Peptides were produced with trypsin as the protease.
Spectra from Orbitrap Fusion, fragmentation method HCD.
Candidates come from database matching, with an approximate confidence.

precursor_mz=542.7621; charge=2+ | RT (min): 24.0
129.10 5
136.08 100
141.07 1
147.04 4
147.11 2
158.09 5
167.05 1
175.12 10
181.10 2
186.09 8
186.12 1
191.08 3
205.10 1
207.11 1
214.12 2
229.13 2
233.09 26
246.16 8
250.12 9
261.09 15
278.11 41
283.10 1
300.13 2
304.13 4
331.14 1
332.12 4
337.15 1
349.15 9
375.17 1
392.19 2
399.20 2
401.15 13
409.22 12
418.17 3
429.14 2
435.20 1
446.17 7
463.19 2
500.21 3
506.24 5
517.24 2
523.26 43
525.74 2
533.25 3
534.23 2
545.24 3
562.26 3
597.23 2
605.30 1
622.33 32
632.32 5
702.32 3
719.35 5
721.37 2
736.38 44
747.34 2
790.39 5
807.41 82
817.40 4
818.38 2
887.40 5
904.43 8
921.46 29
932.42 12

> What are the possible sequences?
YNANVNYAR (99%)

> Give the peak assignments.
y_1	175.12
y_2	246.16
y_3	409.22
y_4	523.26
y_5	622.33
y_6	736.38
y_7	807.41
y_8	921.46
b_2	278.11
b_3	349.15
b_4	463.19
b_5	562.26
y_1-NH3	158.09
y_2-NH3	229.13
y_3-NH3	392.19
y_4-NH3	506.24
y_5-NH3	605.30
y_6-NH3	719.35
y_7-NH3	790.39
y_8-NH3	904.43
b_2-NH3	261.09
b_3-H2O	331.14
b_3-NH3	332.12
b_4-NH3	446.17
b_5-NH3	545.24
a_2	250.12
a_4	435.20
internal-NA	186.09
internal-NV-CO	186.12
internal-NV	214.12
internal-NAN	300.13
internal-NANV	399.20
Imm-Y	136.08

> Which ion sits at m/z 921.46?
The ion y_8 gives the peak at m/z 921.46; it corresponds to the last 8 residues (NANVNYAR), charge 1+.